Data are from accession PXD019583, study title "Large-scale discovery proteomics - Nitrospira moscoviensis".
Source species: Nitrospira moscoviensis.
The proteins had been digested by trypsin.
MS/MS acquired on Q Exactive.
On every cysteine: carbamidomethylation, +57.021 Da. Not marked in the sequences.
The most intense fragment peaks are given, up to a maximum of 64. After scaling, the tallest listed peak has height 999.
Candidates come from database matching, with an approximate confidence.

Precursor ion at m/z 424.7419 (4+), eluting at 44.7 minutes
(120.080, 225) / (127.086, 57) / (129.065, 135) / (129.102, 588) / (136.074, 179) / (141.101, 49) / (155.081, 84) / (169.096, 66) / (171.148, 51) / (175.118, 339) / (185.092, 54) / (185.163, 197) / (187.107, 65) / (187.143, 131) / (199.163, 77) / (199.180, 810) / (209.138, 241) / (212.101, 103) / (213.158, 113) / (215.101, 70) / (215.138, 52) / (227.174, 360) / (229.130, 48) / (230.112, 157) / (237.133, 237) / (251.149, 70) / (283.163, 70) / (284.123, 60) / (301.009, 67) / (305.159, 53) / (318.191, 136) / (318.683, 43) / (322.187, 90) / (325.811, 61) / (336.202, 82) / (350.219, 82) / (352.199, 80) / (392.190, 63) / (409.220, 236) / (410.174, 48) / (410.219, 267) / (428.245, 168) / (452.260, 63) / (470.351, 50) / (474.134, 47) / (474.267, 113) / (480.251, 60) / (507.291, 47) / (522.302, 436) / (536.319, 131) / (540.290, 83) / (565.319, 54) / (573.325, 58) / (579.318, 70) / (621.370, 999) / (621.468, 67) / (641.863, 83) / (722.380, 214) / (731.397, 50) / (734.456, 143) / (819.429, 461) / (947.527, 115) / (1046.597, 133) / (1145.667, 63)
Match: AGATIHVVKPGETLFR
Certainty: 99%
Formula: C77H126N22O21
Share of listed intensity explained: 33%
Bond coverage: 10 of 15
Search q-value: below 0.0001
Protein: LysM domain-containing protein (NITMOv2_2298, A0A0K2GCW8)
Organism: Nitrospira moscoviensis
Neutral mass: 1694.938 Da
Stretches of unproven order: A1-G2, A3-I5, G11-E12, T13-L14
Assigned peaks: 175.118 -> y1 | 322.187 -> y2 | 536.319 -> y4 | 722.380 -> y6 | 819.429 -> y7 | 410.219 -> y7++ | 947.527 -> y8 | 474.267 -> y8++ | 1046.597 -> y9 | 1145.667 -> y10 | 641.863 -> y11++ | 428.245 -> y11+++ | 129.065 -> b2 | 305.159 -> y2-NH3 | 507.291 -> b11-H2O++ | 212.101 -> internal GAT-H2O | 230.112 -> internal GAT | 284.123 -> internal PGE | 336.202 -> internal HVV | 350.219 -> internal IHV | 352.199 -> internal TIH | 120.080 -> F immonium
Probable second peptide in the scan: LLVIYAR/2 at m/z 424.27, with 227.174 -> b2 | 409.220 -> y3 | 522.302 -> y4 | 621.370 -> y5 | 734.456 -> y6